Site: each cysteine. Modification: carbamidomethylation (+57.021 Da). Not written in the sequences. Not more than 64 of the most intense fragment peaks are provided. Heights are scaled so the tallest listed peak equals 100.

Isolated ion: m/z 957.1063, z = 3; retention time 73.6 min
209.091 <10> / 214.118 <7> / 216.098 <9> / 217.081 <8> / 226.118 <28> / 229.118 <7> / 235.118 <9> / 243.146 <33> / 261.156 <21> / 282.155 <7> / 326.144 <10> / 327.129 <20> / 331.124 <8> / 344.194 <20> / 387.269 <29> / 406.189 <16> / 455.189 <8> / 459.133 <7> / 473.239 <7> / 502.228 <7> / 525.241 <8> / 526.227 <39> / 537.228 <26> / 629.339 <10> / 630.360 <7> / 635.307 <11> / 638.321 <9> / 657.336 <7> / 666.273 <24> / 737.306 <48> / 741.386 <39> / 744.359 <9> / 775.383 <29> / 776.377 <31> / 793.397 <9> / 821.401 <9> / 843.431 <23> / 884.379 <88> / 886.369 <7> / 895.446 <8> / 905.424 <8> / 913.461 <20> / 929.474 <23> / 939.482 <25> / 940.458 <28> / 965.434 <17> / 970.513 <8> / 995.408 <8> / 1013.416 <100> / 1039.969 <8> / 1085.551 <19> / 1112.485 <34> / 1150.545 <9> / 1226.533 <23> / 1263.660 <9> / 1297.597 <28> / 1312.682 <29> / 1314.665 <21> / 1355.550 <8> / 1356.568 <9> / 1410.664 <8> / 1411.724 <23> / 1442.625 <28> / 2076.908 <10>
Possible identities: {"QSGAQAIHPGYGFLSENVEFAEMCAR": "90%"}
Mods: only the fixed ones
Monoisotopic mass: 2868.2959 Da
Organism: Dreissena polymorpha
Order not fixed by the main ion series: Q1-S2, G3-H8, P9-L14, S15-E16, C24-R26
Annotated peaks: 1013.416 y8; 884.379 y7; 737.306 y6; 526.227 b6-NH3; 1112.485 y9; 776.377 b8-NH3; 775.383 b8-H2O; 1442.625 y12; 1297.597 b13-NH3; 537.228 y4; 666.273 y5; 1226.533 y10; 929.474 b10-H2O; 327.129 b4-NH3; 406.189 y3; 326.144 b4-H2O; 2076.908 y18; 638.321 b7-H2O; 216.098 b2; 235.118 internal HP; 1150.545 b12-NH3; 793.397 b8; 995.408 y8-H2O; 331.124 internal SEN; 217.081 internal SE; 1410.664 b14-NH3; 525.241 b6-H2O; 455.189 b5-NH3; 214.118 internal NV; 229.118 internal VE

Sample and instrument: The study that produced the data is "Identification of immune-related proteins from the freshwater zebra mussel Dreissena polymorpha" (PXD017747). The sample analysed here came from Dreissena polymorpha. The enzyme used for digestion was trypsin. Spectra from Q Exactive HF.